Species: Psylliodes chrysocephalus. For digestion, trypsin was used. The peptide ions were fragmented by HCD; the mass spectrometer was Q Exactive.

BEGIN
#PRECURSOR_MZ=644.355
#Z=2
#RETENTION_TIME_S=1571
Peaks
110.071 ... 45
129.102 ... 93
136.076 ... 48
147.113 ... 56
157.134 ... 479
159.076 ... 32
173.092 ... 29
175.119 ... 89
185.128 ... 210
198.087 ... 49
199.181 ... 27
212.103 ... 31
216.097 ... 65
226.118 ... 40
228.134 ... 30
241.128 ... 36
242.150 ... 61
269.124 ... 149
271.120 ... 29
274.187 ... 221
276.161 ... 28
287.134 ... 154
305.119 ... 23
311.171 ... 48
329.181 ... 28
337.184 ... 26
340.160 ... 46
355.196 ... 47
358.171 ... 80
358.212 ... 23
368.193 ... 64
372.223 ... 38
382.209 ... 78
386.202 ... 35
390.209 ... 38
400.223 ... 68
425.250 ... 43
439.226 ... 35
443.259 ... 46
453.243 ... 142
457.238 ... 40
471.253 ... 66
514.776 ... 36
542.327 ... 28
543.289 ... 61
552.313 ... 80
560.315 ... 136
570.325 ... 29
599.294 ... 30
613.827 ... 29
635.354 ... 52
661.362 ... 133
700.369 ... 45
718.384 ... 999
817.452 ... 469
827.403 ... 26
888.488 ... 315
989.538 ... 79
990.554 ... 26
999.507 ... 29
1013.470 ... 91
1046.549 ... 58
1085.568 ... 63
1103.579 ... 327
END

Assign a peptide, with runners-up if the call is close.
ALGGTAVGTGLNTR
Conf.: 0.99

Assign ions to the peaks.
{"157.134": "a2", "159.076": "int GT", "173.092": "int TA", "175.119": "y1", "185.128": "b2", "198.087": "int NT-H2O", "216.097": "int NT", "228.134": "int LN", "242.150": "b3", "287.134": "int GGTA", "311.171": "int LNT-H2O", "329.181": "int LNT", "372.223": "a5", "382.209": "b5-H2O", "386.202": "int TGLN", "390.209": "y3", "400.223": "b5", "443.259": "a6", "453.243": "b6-H2O", "471.253": "b6", "514.776": "y11-H2O++", "542.327": "a7", "543.289": "y5-NH3", "552.313": "b7-H2O", "560.315": "y5", "570.325": "b7", "635.354": "precursor-H2O++", "661.362": "y6", "700.369": "y7-H2O", "718.384": "y7", "817.452": "y8", "888.488": "y9", "989.538": "y10", "1046.549": "y11", "1085.568": "y12-H2O", "1103.579": "y12"}

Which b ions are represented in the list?
b2, b3, b5, b6 and b7.